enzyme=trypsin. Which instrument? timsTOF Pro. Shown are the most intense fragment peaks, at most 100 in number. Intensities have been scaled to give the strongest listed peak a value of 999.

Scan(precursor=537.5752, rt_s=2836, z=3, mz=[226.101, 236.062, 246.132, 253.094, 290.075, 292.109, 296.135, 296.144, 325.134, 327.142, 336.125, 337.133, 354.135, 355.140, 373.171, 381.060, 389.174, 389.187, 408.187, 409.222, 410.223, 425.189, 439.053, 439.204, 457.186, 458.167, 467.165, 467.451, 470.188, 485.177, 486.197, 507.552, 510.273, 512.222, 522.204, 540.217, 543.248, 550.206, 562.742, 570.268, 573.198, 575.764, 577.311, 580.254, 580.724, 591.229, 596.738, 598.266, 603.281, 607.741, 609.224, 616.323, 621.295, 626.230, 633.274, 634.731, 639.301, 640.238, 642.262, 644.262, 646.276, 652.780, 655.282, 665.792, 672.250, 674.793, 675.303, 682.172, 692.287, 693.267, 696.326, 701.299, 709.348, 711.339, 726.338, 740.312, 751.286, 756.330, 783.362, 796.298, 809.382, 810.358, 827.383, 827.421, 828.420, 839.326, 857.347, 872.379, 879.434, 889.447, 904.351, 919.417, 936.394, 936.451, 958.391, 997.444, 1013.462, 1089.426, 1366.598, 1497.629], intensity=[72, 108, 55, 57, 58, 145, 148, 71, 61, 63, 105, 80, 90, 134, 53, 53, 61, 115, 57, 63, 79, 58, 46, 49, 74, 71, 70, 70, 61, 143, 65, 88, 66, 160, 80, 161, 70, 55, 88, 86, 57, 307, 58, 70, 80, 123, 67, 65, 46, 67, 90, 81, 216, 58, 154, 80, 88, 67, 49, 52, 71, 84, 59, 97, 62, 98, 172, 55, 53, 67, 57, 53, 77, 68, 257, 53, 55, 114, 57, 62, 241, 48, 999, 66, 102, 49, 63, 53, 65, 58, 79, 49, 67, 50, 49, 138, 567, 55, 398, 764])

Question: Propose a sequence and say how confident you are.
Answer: LMTDHWTSETFSR [high]

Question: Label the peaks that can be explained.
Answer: {"409.22": "y3+", "510.27": "y4+", "639.30": "y5+", "726.34": "y6+", "827.38": "y7+", "1013.46": "y8+", "575.76": "y9++", "633.27": "y10++", "1366.60": "y11+", "1497.63": "y12+", "598.27": "b5+", "675.30": "b11++", "621.30": "y5-H2O+", "809.38": "y7-H2O+", "810.36": "y7-NH3+", "674.79": "y11-H2O++", "740.31": "y12-H2O++", "580.25": "b5-H2O+", "570.27": "a5+", "253.09": "int. DH", "425.19": "int. HWT", "485.18": "int. MTDH", "512.22": "int. HWTS", "540.22": "int. TDHW"}